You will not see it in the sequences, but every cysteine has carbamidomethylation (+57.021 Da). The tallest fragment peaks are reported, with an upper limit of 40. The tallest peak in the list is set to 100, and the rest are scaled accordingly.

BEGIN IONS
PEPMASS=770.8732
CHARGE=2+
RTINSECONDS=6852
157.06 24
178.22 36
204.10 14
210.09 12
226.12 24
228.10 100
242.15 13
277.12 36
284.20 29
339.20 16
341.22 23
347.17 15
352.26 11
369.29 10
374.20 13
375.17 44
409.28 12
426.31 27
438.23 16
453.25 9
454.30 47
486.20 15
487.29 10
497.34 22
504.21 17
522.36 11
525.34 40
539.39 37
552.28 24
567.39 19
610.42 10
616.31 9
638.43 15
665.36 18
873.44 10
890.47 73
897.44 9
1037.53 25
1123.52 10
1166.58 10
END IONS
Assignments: 157.06 is b1; 210.09 is b2-18; 226.12 is internal-PQ; 228.10 is b2; 242.15 is internal-QI; 277.12 is internal-FE; 339.20 is internal-PQI; 347.17 is a3; 375.17 is b3; 438.23 is y3; 453.25 is internal-PQIN; 486.20 is b4-18; 504.21 is b4; 552.28 is y4; 665.36 is y5; 873.44 is y7-17; 890.47 is y7; 1037.53 is y8; 1166.58 is y9
Leading candidate: (fo)-QAFEFPQINYQK 90%
Mods: formylation on the N-terminus
Chemical formula: C72H101N17O21
Precursor mass error: -2.6 ppm
Bonds covered: 8 of 11
Measured neutral mass: 1539.732 Da
Order not shown by the fragments: P6-Q7, Y10-K12

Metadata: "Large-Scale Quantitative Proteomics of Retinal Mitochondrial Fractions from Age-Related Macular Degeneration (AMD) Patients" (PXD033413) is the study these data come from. The origin of the sample is Homo sapiens. Conditions of this sample: material: retinal pigment epithelium, organelle-enriched fraction; clinical group: no AMD (Minnesota Grading System stage 1). The proteins underwent trypsin digestion. Spectrometer: Orbitrap Fusion Lumos.